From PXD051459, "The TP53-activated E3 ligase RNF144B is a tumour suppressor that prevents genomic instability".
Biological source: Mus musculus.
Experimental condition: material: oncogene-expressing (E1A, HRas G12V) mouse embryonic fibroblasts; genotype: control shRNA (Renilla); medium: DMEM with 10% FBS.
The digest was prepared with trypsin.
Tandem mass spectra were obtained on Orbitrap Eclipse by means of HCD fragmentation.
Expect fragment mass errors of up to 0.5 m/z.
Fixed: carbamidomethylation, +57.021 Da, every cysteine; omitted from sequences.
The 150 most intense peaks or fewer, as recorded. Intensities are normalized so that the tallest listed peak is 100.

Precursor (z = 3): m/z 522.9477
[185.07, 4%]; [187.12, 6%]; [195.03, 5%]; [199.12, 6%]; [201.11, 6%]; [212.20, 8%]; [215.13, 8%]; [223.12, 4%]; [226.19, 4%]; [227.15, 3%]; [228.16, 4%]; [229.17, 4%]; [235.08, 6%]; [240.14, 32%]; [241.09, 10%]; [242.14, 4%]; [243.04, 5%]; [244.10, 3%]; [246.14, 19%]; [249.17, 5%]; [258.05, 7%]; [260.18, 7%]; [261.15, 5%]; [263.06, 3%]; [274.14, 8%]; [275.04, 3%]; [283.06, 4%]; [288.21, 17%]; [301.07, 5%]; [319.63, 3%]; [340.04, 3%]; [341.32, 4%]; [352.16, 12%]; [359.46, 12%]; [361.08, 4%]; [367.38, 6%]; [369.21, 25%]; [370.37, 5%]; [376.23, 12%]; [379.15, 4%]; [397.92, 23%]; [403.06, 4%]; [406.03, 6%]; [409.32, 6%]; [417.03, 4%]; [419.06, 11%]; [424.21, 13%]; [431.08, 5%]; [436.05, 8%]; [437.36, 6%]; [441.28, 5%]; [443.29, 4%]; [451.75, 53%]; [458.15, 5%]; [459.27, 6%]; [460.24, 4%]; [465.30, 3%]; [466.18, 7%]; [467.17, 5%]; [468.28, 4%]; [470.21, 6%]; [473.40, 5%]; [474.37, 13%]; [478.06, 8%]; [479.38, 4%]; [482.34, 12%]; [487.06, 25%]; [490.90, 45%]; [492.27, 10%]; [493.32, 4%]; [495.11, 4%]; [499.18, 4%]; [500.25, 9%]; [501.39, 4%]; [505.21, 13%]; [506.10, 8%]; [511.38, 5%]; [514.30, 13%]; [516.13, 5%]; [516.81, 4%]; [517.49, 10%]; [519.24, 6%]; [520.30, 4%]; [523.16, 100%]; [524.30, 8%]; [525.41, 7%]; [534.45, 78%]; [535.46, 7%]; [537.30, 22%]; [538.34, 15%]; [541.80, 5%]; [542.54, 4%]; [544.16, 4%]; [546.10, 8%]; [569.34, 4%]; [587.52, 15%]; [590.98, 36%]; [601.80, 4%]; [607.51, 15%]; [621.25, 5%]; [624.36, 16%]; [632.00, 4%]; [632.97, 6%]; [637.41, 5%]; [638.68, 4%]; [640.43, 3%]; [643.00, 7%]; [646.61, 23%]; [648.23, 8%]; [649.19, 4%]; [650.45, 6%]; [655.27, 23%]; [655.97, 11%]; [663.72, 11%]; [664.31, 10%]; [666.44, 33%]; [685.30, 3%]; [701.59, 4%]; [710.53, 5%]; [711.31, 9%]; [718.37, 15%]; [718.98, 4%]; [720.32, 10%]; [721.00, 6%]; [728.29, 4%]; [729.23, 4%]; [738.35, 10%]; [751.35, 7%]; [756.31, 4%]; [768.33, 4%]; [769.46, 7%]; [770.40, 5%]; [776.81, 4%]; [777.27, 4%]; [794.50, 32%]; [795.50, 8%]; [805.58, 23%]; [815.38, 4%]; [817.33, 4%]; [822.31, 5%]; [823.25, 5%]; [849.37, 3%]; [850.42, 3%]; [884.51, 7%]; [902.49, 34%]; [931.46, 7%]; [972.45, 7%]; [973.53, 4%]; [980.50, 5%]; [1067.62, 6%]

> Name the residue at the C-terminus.
Lysine (K)

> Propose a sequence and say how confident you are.
EQELSWGLHQIVK, probability 0.99

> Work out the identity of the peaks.
b2-H2O	240.14
y2	246.14
b2	258.05
y6 2+	369.21
y7 2+	397.92
y8 2+	490.90
b4	500.25
b4 iso1	501.39
y9 2+	534.45
y10 2+	590.98
y5	624.36
y11 2+	655.27
y7	794.50
y7 iso1	795.50
y8	980.50
y9	1067.62

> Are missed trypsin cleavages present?
Missed cleavages: none.

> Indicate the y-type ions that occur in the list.
y2, y5, y6, y7, y8, y9, y10 and y11.

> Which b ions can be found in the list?
b2 and b4.

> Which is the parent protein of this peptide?
N-terminal kinase-like protein (Scyl1, Q9EQC5), residues 114 to 126.